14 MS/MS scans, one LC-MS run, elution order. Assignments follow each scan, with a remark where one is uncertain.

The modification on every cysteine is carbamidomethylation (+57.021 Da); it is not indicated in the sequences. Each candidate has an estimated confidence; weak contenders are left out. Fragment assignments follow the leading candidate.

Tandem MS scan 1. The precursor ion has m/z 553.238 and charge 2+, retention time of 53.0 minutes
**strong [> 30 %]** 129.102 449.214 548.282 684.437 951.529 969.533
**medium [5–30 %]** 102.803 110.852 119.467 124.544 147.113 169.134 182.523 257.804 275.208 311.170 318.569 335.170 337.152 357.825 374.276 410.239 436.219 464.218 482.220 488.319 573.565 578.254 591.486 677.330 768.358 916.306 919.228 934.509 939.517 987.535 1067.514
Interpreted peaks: [(147.113, "y1 +K"), (275.208, "y2 +K"), (374.276, "y3 +V"), (488.319, "y4 +N"), (684.437, "y6 +PV"), (129.102, "y1-H2O")]
Candidate: S[Phospho]SS[Phospho]PVNVKK
Conf.: 0.35
Competing matches: SS[Phospho]S[Phospho]PVNVKK 0.30; S[Phospho]S[Phospho]SPVNVKK 0.25
The site of the modification is ambiguous.
Protein match: Heterogeneous nuclear ribonucleoprotein U (HNRNPU, Q00839)

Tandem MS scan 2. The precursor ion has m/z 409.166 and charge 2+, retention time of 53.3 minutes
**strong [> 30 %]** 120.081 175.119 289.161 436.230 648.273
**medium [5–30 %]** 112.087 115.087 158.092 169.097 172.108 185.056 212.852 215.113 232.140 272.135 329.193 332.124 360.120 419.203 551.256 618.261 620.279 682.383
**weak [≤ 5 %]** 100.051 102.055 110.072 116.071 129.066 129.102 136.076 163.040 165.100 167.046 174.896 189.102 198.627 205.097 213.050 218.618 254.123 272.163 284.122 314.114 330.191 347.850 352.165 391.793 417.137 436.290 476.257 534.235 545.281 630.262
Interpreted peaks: [(175.119, "y1 +R"), (232.140, "y2 +G"), (289.161, "y3 +G"), (436.230, "y4 +F"), (218.618, "y4++"), (551.256, "y5 +D"), (158.092, "y1-NH3"), (215.113, "y2-NH3"), (272.135, "y3-NH3"), (419.203, "y4-NH3"), (534.235, "y5-NH3"), (620.279, "y6-H3PO4"), (169.097, "b2-H3PO4"), (284.122, "b3-H3PO4"), (205.097, "internal FG"), (112.087, "immonium R-NH3"), (120.081, "immonium F")]
Candidate: VS[Phospho]DFGGR
Conf.: 0.99
Modified residues: phosphorylation on S2
Theoretical neutral mass: 816.3167 Da
Explained intensity: 63%
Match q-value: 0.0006
Protein match: Replication protein A 70 kDa DNA-binding subunit (RPA1, P27694)

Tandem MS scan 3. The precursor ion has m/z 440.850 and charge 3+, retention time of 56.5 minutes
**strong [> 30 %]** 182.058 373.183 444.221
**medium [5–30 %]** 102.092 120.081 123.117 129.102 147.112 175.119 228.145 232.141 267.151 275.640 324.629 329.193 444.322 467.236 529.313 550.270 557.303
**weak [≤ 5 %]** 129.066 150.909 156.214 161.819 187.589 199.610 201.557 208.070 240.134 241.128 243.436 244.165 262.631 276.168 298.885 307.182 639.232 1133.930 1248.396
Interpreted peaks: [(175.119, "y1 +R"), (232.141, "y2 +G"), (329.193, "y3 +P"), (373.183, "b3 +RTD"), (444.221, "b4 +A"), (557.303, "b5 +L"), (199.610, "y4-H3PO4++"), (241.128, "b2-NH3"), (529.313, "a5")]
Candidate: RTDALTS[Phospho]S[Phospho]PGR
Conf.: 0.55
Competing matches: RTDALT[Phospho]SS[Phospho]PGR 0.35; RTDALT[Phospho]S[Phospho]SPGR 0.05
The site of the modification is ambiguous.
Protein match: DNA replication licensing factor MCM2 (MCM2, P49736)

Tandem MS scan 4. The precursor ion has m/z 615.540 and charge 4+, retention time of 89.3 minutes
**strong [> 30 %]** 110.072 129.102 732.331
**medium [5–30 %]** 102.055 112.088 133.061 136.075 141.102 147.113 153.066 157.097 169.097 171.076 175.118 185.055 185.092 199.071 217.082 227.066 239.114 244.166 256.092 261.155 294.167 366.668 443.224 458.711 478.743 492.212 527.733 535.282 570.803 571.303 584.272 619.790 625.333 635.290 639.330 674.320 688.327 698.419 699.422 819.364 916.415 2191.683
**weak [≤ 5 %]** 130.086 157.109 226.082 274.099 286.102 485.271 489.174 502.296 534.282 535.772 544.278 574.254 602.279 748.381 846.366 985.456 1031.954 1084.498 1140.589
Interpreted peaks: [(147.113, "y1 +K"), (244.166, "y2 +P"), (635.290, "y6"), (732.331, "y7 +P"), (366.668, "y7++"), (819.364, "y8 +S"), (916.415, "y9 +P"), (458.711, "y9++"), (1084.498, "y11 +PA"), (294.167, "b2 +RH"), (846.366, "b7"), (492.212, "b8++ +H"), (527.733, "b9++ +A"), (584.272, "b10++ +L"), (619.790, "b11++ +A"), (688.327, "b12++ +H"), (129.102, "y1-H2O"), (130.086, "y1-NH3"), (157.097, "y3-H2O++"), (602.279, "y12-H2O++"), (748.381, "b7-H3PO4"), (443.224, "b8-H3PO4++"), (478.743, "b9-H3PO4++"), (535.282, "b10-H3PO4++"), (1140.589, "b11-H3PO4"), (570.803, "b11-H3PO4++"), (639.330, "b12-H3PO4++"), (141.102, "internal PA-CO"), (169.097, "internal PA"), (185.092, "internal PS"), (489.174, "internal PGSCS"), (110.072, "immonium H"), (112.088, "immonium R-NH3"), (571.303, "b11-H3PO4++ isotope")]
Candidate: RHS[Phospho]ASNLHALAHPAPSPGSCSPK
Conf.: 0.60
Competing matches: RHSAS[Phospho]NLHALAHPAPSPGSCSPK 0.40
The site of the modification is ambiguous.
Protein match: mRNA decay activator protein ZFP36L2 (ZFP36L2, P47974)

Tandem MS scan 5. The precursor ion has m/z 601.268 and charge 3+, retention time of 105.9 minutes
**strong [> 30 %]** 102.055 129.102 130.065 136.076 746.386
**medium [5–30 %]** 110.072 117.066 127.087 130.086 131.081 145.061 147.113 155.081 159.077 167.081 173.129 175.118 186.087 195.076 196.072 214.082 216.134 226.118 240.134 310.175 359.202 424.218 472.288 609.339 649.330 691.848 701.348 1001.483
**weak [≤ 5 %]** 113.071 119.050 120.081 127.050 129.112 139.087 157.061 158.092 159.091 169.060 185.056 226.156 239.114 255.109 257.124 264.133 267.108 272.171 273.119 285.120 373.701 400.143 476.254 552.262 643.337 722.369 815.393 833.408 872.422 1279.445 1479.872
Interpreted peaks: [(147.113, "y1 +K"), (310.175, "y2 +Y"), (424.218, "y3 +N"), (649.330, "y5 +PQ"), (746.386, "y6 +P"), (145.061, "b2 +GS"), (129.102, "y1-H2O"), (130.086, "y1-NH3"), (1001.483, "y8-H3PO4"), (701.348, "y12-H3PO4++"), (127.050, "b2-H2O"), (214.082, "b3-H2O"), (285.120, "b4-H2O"), (400.143, "b5-NH3"), (117.066, "a2"), (255.109, "internal SAN-H2O"), (257.124, "internal ANA"), (273.119, "internal SAN"), (136.076, "immonium Y"), (159.091, "immonium W")]
Candidate: GSSANASKWS[Phospho]PPQNYK
Conf.: 0.90
Competing matches: GSSANAS[Phospho]KWSPPQNYK 0.10
The site of the modification is ambiguous.
Modified residues: phosphorylation on S10
Theoretical neutral mass: 1800.7832 Da
Explained intensity: 45%
Protein match: Abscission/NoCut checkpoint regulator (ZFYVE19, Q96K21)

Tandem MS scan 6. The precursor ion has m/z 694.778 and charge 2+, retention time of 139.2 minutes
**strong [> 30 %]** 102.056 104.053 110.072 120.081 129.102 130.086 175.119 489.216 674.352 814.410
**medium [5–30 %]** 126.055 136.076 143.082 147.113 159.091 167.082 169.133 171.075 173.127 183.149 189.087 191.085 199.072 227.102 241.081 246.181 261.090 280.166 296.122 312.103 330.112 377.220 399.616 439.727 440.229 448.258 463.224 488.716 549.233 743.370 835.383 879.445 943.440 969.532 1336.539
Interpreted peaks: [(147.113, "y1 +K"), (246.181, "y2 +V"), (377.220, "y3 +M"), (448.258, "y4 +A"), (674.352, "y6 +PE"), (129.102, "y1-H2O"), (130.086, "y1-NH3"), (743.370, "y7-H3PO4"), (814.410, "y8-H3PO4"), (199.072, "b2-H2O"), (330.112, "b3-H2O"), (102.056, "a1"), (189.087, "a2"), (227.102, "internal PE"), (261.090, "internal ME"), (104.053, "immonium M")]
Candidate: ESMEAS[Phospho]PEAMVK
Conf.: 0.99
Modified residues: phosphorylation on S6
Theoretical neutral mass: 1387.5401 Da
Explained intensity: 50%
Protein match: MAP7 domain-containing protein 3 (MAP7D3, Q8IWC1)

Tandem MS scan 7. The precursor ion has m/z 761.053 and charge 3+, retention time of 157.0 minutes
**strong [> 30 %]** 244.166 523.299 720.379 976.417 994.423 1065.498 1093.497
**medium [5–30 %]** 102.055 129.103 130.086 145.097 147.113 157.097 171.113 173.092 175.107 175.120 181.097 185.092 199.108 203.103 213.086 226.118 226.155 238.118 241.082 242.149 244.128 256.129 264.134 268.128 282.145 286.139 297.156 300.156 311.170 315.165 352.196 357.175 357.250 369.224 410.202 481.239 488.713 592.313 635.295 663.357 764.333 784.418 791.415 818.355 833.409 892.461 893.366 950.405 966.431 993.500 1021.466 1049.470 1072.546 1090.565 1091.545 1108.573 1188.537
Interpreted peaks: [(147.113, "y1 +K"), (244.166, "y2 +P"), (357.250, "y3 +L"), (833.409, "y16++"), (203.103, "b2 +TT"), (129.103, "y1-H2O"), (130.086, "y1-NH3"), (226.155, "y2-H2O"), (185.092, "b2-H2O"), (286.139, "b3-H2O"), (357.175, "b4-H2O"), (175.107, "a2"), (226.118, "internal TAA-H2O"), (238.118, "internal TGP-H2O"), (242.149, "internal AAV"), (244.128, "internal TAA"), (256.129, "internal TGP"), (315.165, "internal TAAA")]
Candidate: TTTAAAVASTGPSSRS[Phospho]PSTLLPK
Conf.: 0.40
Competing matches: TTTAAAVAS[Phospho]TGPSSRSPSTLLPK 0.15; TTTAAAVASTGPSSRSPS[Phospho]TLLPK 0.10; TTTAAAVASTGPSS[Phospho]RSPSTLLPK 0.05
The site of the modification is ambiguous.

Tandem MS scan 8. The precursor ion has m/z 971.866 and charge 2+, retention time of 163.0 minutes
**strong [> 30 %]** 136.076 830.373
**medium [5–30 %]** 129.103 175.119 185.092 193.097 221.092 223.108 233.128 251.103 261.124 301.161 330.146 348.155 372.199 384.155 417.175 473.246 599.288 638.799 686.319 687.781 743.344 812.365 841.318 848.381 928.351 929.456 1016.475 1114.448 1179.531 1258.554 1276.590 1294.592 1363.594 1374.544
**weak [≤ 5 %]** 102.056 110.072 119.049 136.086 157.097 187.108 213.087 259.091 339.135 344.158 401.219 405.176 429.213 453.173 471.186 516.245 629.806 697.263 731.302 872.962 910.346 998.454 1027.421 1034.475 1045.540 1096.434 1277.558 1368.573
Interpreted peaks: [(175.119, "y1 +R"), (221.092, "b2 +GY"), (384.155, "b3 +Y"), (471.186, "b4 +S"), (731.302, "b6 +PY"), (301.161, "y3-H3PO4"), (372.199, "y4-H3PO4"), (473.246, "y5-H3PO4"), (697.263, "y7-H3PO4"), (841.318, "y9-H3PO4"), (928.351, "y10-H3PO4"), (1027.421, "y11-H3PO4"), (1114.448, "y12-H3PO4"), (687.781, "y14-H3PO4++"), (453.173, "b4-H2O"), (193.097, "a2"), (330.146, "internal YSP-H2O"), (348.155, "internal YSP"), (136.076, "immonium Y")]
Candidate: GYYSPYSVSGSGS[Phospho]TAGS[Phospho]R
Conf.: 0.60
Competing matches: GYYSPYSVSGS[Phospho]GSTAGS[Phospho]R 0.25; GYYSPYSVS[Phospho]GSGSTAGS[Phospho]R 0.10
The site of the modification is ambiguous.
Protein match: Plectin (PLEC, Q15149)

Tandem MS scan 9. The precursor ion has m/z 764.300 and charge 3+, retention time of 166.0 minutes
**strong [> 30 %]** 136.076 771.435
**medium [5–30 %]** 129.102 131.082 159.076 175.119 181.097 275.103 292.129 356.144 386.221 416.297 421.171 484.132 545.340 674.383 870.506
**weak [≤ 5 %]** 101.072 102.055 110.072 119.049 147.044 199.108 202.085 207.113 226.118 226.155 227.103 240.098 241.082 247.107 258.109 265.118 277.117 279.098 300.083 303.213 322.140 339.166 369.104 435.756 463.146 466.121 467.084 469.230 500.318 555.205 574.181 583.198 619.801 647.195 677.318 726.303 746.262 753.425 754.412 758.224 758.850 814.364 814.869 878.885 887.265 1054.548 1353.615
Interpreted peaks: [(175.119, "y1 +R"), (303.213, "y2 +K"), (416.297, "y3 +L"), (545.340, "y4 +E"), (674.383, "y5 +E"), (771.435, "y6 +P"), (386.221, "y6++"), (870.506, "y7 +V"), (435.756, "y7++"), (159.076, "b2 +SA"), (322.140, "b3 +Y"), (753.425, "y6-H2O"), (754.412, "y6-NH3"), (1054.548, "y9-H3PO4"), (726.303, "y12-H3PO4++"), (131.082, "a2"), (199.108, "internal PE-CO"), (227.103, "internal PE"), (240.098, "internal QE-H2O"), (258.109, "internal QE"), (279.098, "internal YD"), (292.129, "internal YQ"), (356.144, "internal PEE"), (421.171, "internal YQE"), (469.230, "internal PEEL"), (101.072, "immonium Q"), (102.055, "immonium E"), (136.076, "immonium Y")]
Candidate: SAYQEYDS[Phospho]DS[Phospho]DVPEELKR
Conf.: 0.90
Modified residues: phosphorylation on S8 and phosphorylation on S10
Theoretical neutral mass: 2289.8716 Da
Explained intensity: 75%
Protein match: Syndetin (VPS50, Q96JG6)

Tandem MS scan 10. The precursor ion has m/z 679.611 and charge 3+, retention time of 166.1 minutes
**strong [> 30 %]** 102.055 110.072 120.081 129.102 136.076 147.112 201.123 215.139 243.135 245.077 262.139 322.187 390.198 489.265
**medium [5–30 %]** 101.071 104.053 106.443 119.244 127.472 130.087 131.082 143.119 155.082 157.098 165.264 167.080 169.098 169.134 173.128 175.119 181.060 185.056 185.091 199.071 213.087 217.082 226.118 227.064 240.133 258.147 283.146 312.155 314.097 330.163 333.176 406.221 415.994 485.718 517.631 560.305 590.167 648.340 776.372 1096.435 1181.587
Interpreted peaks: [(147.112, "y1 +K"), (262.139, "y2 +D"), (333.176, "y3 +A"), (390.198, "y4 +G"), (489.265, "y5 +V"), (560.305, "y6 +A"), (776.372, "y8 +ES"), (243.135, "b2 +LE"), (330.163, "b3 +S"), (129.102, "y1-H2O"), (130.087, "y1-NH3"), (312.155, "b3-H2O"), (215.139, "a2"), (102.055, "immonium E"), (136.076, "immonium Y")]
Candidate: LESLYS[Phospho]DEEDESAVGADK
Conf.: 0.70
Competing matches: LESLY[Phospho]SDEEDESAVGADK 0.15; LESLYSDEEDES[Phospho]AVGADK 0.10; LES[Phospho]LYSDEEDESAVGADK 0.05
The site of the modification is ambiguous.
Protein match: Solute carrier family 12 member 4 (SLC12A4, Q9UP95)

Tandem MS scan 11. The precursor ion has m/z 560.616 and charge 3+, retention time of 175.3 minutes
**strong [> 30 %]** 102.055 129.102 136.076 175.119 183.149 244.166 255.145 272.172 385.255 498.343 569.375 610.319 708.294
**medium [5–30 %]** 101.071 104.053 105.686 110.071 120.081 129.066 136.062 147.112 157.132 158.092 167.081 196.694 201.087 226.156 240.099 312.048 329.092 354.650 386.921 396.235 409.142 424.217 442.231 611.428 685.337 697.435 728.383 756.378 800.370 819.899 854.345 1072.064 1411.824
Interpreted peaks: [(175.119, "y1 +R"), (272.172, "y2 +P"), (385.255, "y3 +L"), (498.343, "y4 +L"), (569.375, "y5 +A"), (697.435, "y6 +Q"), (158.092, "y1-NH3"), (255.145, "y2-NH3"), (396.235, "b4-H3PO4"), (708.294, "b6-H2O"), (354.650, "b6-H2O++"), (685.337, "b7-H3PO4"), (756.378, "b8-H3PO4"), (129.066, "internal GA"), (201.087, "internal AE"), (442.231, "internal EQAL"), (101.071, "immonium Q"), (102.055, "immonium E"), (104.053, "immonium M")]
Candidate: RIGS[Phospho]MTGAEQALLPR
Conf.: 0.85
Competing matches: RIGSMT[Phospho]GAEQALLPR 0.10
The site of the modification is ambiguous.
Modified residues: phosphorylation on S4
Theoretical neutral mass: 1678.8226 Da
Explained intensity: 57%
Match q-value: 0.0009
Protein match: Anion exchange protein 2 (SLC4A2, P04920)

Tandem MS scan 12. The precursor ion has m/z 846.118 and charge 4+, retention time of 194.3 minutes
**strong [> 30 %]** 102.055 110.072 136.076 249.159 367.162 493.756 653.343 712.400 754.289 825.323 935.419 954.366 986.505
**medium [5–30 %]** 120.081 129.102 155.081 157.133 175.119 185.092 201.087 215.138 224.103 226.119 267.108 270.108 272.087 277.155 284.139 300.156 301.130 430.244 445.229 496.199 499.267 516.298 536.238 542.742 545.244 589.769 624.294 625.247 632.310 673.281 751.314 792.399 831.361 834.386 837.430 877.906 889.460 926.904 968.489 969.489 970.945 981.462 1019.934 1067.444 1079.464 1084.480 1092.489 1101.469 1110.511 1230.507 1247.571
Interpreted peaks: [(430.244, "y3 +PWK"), (751.314, "y6 +PGS[Phospho]"), (935.419, "y8 +PS"), (1079.464, "y10 +GS"), (673.281, "y12++ +HE"), (926.904, "y17++"), (1019.934, "y19++ +AD"), (277.155, "b2 +LY"), (1101.469, "b10"), (1230.507, "b11 +E"), (129.102, "y1-H2O"), (499.267, "y4-H3PO4"), (653.343, "y6-H3PO4"), (367.162, "y6-H2O++"), (837.430, "y8-H3PO4"), (981.462, "y10-H3PO4"), (1110.511, "y11-H3PO4"), (1247.571, "y12-H3PO4"), (624.294, "y12-H3PO4++"), (831.361, "y15-NH3++"), (834.386, "y16-H3PO4++"), (877.906, "y17-H3PO4++"), (970.945, "y19-H3PO4++"), (249.159, "a2"), (155.081, "internal PG"), (185.092, "internal SP"), (201.087, "internal EA"), (267.108, "internal HE"), (270.108, "internal PGD"), (284.139, "internal PW"), (300.156, "internal LAD"), (301.130, "internal YH"), (625.247, "internal PPGDEE"), (102.055, "immonium E"), (110.072, "immonium H"), (136.076, "immonium Y")]
Candidate: LYPPGDEEEAELADSSGLYHEGSPSPGS[Phospho]PWK
Conf.: 0.90
Modified residues: phosphorylation on S28
Theoretical neutral mass: 3380.4398 Da
Explained intensity: 53%
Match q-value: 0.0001
Protein match: NFATC2-interacting protein (NFATC2IP, Q8NCF5)

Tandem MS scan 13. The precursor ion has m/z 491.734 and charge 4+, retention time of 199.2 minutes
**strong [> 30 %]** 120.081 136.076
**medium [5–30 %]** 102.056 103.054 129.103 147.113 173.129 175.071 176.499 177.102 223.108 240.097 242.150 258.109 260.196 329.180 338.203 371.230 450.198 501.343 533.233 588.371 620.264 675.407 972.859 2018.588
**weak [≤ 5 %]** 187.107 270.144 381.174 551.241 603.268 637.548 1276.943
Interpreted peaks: [(147.113, "y1 +K"), (260.196, "y2 +L"), (501.343, "y4 +LQ"), (588.371, "y5 +S"), (675.407, "y6 +S"), (338.203, "y6++"), (175.071, "b2 +SS"), (129.103, "y1-H2O"), (371.230, "y3-NH3"), (258.109, "b3-H3PO4"), (187.107, "internal VS"), (242.150, "internal LQ"), (329.180, "internal SLQ"), (102.056, "immonium E"), (120.081, "immonium F"), (136.076, "immonium Y")]
Candidate: SST[Phospho]PPGESYFGVSSLQLK
Conf.: 0.60
Competing matches: SSTPPGES[Phospho]YFGVSSLQLK 0.20; SSTPPGESY[Phospho]FGVSSLQLK 0.10
The site of the modification is ambiguous.
Protein match: Serine/arginine repetitive matrix protein 2 (SRRM2, Q9UQ35)

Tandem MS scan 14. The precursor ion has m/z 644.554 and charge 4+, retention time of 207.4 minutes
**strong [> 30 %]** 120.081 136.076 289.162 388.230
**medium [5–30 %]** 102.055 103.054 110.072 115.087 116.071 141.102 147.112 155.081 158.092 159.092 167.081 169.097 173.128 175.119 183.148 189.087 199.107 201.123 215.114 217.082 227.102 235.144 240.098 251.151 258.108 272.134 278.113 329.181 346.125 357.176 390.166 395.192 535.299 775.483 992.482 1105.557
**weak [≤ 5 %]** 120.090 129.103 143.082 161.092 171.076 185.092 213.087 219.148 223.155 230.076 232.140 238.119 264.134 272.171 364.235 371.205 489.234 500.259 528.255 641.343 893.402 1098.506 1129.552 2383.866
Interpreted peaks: [(175.119, "y1 +R"), (232.140, "y2 +G"), (289.162, "y3 +G"), (388.230, "y4 +V"), (535.299, "y5 +F"), (992.482, "y9"), (1105.557, "y10 +L"), (189.087, "b2 +TS"), (158.092, "y1-NH3"), (215.114, "y2-NH3"), (272.134, "y3-NH3"), (371.205, "y4-NH3"), (171.076, "b2-H2O"), (258.108, "b3-H3PO4"), (357.176, "b4-H3PO4"), (161.092, "a2"), (199.107, "internal PE-CO"), (223.155, "internal LH-CO"), (227.102, "internal PE"), (230.076, "internal ND"), (251.151, "internal LH"), (278.113, "internal YN"), (364.235, "internal LHL"), (390.166, "internal PEY"), (489.234, "internal VPEY"), (528.255, "internal YNLH"), (102.055, "immonium E"), (110.072, "immonium H"), (120.081, "immonium F"), (136.076, "immonium Y")]
Candidate: TSS[Phospho]VPEYVYNLHLVENDFVGGR
Conf.: 0.60
Competing matches: TSSVPEY[Phospho]VYNLHLVENDFVGGR 0.20; TSSVPEYVY[Phospho]NLHLVENDFVGGR 0.10
The site of the modification is ambiguous.
Protein match: Plakophilin-2 (PKP2, Q99959)

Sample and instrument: Biological source: Homo sapiens. Phosphoproteomics of human multiple myeloma cell lines to study RAS-related signaling. Here two lines, MM.1S and AMO-1, are profiled in three biological replicates each, label-free. Conditions of this sample: health: multiple myeloma; strain: MM.1S; extract: phosphopeptide enrichment (Fe3+-IMAC). Digested with trypsin. The spectra come from Q Exactive Plus, and fragmentation was by HCD.